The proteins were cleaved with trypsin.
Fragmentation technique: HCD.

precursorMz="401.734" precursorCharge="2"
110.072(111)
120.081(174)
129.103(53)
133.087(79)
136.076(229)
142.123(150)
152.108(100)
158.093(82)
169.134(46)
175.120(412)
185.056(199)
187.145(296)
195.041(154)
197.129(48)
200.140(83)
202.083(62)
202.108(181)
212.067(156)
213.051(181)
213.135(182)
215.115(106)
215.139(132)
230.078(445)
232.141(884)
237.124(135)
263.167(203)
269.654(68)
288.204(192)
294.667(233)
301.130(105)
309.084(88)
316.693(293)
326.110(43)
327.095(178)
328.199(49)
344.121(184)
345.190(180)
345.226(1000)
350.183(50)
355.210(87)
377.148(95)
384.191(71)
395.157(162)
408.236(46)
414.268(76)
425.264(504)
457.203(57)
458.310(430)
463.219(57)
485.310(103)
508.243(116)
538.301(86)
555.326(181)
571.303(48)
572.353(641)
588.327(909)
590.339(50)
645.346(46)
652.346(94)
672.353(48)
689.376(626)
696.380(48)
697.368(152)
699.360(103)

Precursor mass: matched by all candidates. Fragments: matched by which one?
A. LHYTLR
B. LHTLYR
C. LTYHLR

Select C (LTYHLR). Matched b and y ions: 4 for A, 3 for B and 8 for C.

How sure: 99%
Annotation:
mz,ion
110.07,immonium H
136.08,immonium Y
158.09,y(1)-NH3
175.12,y(1)
187.15,a(2)
197.13,b(2)-H2O
215.14,b(2)
288.20,y(2)
294.67,y(4)++
345.19,y(5)++
408.24,y(3)-NH3
425.26,y(3)
571.30,y(4)-NH3
588.33,y(4)
672.35,y(5)-NH3
689.38,y(5)